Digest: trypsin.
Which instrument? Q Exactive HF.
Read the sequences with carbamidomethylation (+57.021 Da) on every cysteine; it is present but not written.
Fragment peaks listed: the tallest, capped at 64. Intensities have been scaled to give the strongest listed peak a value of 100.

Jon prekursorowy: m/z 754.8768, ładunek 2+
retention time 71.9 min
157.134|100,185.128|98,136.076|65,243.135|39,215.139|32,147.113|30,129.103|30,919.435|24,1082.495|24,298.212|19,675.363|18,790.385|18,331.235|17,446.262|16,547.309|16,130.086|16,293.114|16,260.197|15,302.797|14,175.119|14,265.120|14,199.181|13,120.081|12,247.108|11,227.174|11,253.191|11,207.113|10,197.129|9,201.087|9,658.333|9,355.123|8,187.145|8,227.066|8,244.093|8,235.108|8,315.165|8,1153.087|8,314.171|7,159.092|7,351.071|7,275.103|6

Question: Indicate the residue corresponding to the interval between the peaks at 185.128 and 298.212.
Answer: Between the peaks lies a gap of 113.084, matching leucine or isoleucine (L/I), for which the residue mass is 113.084.

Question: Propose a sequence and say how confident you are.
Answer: ALLEYEDQTDALK [secure]

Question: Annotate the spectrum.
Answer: 147.113 -> y1, 260.197 -> y2, 331.235 -> y3, 446.262 -> y4, 547.309 -> y5, 675.363 -> y6, 790.385 -> y7, 919.435 -> y8, 1082.495 -> y9, 185.128 -> b2, 298.212 -> b3, 129.103 -> y1-H2O, 130.086 -> y1-NH3, 658.333 -> y6-NH3, 157.134 -> a2, 199.181 -> int(LL-CO), 215.139 -> int(LE-CO), 227.174 -> int(LL), 243.135 -> int(LE), 244.093 -> int(DQ), 265.120 -> int(EY-CO), 275.103 -> int(EY-H2O), 293.114 -> int(EY), 136.076 -> imm. Y

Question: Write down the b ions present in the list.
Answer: b2 and b3.